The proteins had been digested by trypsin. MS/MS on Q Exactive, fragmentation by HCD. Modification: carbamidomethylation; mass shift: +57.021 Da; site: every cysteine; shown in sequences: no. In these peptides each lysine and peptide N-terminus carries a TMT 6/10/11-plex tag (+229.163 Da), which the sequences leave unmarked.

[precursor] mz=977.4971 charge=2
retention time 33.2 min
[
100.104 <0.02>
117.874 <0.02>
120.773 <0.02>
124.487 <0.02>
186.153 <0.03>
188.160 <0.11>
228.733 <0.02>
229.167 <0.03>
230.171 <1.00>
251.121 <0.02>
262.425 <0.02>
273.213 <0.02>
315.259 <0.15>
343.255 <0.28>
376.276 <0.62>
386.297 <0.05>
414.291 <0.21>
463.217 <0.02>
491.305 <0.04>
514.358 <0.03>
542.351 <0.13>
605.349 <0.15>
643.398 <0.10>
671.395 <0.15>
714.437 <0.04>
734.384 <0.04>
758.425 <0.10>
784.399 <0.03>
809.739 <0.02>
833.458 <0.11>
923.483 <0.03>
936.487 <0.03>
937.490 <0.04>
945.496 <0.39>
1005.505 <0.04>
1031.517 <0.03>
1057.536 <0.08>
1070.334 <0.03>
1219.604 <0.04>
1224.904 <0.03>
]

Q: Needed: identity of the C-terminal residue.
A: Lysine, i.e. K.

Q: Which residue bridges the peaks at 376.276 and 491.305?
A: The gap comes to 115.029. The residue that fits is aspartate (D), residue mass 115.027.

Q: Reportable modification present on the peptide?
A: Yes, the peptide is modified: oxidation on M7.

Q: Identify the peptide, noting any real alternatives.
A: LAQESTM(ox)DVENDK [0.99]

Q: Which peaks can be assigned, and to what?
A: 376.276 = y1+ +K | 491.305 = y2+ +D | 605.349 = y3+ +N | 734.384 = y4+ +E | 833.458 = y5+ +V | 343.255 = b1+ +L | 414.291 = b2+ +A | 542.351 = b3+ +Q | 671.395 = b4+ +E | 758.425 = b5+ +S | 1031.517 = y7-CH4SO+ | 1219.604 = y9-CH4SO+ | 1057.536 = b8-CH4SO+ | 315.259 = a1+ | 386.297 = a2+ | 514.358 = a3+ | 643.398 = a4+ | 945.496 = precursor-CH4SO++ | 230.171 = tag ion

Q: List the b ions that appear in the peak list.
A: b1, b2, b3, b4 and b5.

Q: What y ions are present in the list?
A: y1, y2, y3, y4 and y5.

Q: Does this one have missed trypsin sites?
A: Missed sites: 0.